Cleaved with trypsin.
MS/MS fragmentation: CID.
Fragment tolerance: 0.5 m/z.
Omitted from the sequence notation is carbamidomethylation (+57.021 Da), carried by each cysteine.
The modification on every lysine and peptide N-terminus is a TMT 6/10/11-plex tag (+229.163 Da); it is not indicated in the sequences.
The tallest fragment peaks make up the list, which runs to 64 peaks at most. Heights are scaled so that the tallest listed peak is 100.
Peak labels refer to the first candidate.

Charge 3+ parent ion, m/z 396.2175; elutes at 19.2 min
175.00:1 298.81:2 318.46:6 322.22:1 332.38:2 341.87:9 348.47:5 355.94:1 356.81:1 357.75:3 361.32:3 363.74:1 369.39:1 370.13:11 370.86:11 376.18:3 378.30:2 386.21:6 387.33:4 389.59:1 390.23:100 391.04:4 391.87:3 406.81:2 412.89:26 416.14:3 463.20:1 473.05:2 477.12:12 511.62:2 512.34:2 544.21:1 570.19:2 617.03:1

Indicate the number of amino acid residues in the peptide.
It has 11 residues.

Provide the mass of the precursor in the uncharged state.
Multiplying (m/z − 1.00728) by 3 gives a neutral mass of 1185.631 Da.

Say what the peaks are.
[(416.14, "y4+"), (357.75, "b6++"), (386.21, "b7++"), (390.23, "precursor-H2O+++")]

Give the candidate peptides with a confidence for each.
SGAPTAGPGSR
Probability correct: 98%

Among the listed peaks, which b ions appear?
b6 and b7.

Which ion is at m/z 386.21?
For m/z 386.21, the assignment is b7++: the first 7 residues (SGAPTAG), charge 2+.

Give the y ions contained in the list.
y4.

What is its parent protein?
T-complex protein 1 subunit delta (Cct4, P80315), residues 9 to 19.